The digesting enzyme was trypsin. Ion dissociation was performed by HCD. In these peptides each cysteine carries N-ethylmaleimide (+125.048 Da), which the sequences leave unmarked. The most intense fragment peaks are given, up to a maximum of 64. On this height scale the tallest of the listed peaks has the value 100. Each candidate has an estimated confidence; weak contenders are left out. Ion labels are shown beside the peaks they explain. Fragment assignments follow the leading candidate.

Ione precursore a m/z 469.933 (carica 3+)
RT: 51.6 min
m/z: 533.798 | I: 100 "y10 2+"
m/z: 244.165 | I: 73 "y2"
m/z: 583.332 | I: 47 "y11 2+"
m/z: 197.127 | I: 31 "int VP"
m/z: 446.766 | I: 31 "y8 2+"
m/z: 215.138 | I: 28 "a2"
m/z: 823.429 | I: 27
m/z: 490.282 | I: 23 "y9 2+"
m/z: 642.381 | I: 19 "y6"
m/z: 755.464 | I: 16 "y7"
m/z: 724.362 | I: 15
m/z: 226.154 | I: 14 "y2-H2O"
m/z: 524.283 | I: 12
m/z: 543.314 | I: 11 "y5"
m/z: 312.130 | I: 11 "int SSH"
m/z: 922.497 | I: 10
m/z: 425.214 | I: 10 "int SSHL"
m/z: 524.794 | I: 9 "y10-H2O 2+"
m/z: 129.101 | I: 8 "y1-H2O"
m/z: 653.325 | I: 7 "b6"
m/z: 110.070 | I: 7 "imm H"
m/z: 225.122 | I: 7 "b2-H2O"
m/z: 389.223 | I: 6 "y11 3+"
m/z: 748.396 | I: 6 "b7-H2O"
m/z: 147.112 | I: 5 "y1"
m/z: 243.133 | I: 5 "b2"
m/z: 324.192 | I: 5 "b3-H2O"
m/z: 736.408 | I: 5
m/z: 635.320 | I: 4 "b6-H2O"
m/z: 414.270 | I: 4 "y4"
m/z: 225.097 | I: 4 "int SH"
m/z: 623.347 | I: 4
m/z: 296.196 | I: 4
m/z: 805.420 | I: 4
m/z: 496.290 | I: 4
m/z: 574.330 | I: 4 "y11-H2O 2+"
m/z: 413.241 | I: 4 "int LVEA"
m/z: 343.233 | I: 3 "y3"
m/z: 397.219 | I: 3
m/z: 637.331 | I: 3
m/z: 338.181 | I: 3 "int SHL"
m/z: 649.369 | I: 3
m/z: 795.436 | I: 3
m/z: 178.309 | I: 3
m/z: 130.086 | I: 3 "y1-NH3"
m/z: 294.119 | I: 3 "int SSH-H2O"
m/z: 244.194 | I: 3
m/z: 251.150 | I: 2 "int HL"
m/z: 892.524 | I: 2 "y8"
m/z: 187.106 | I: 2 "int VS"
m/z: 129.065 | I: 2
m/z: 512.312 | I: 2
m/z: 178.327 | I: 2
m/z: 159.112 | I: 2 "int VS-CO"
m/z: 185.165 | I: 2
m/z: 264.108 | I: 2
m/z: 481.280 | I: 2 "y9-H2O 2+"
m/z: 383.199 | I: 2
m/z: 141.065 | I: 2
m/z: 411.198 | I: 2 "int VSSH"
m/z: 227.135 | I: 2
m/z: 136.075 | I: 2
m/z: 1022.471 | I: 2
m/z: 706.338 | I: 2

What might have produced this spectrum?
ELVSSHLVEAVPK, 0.99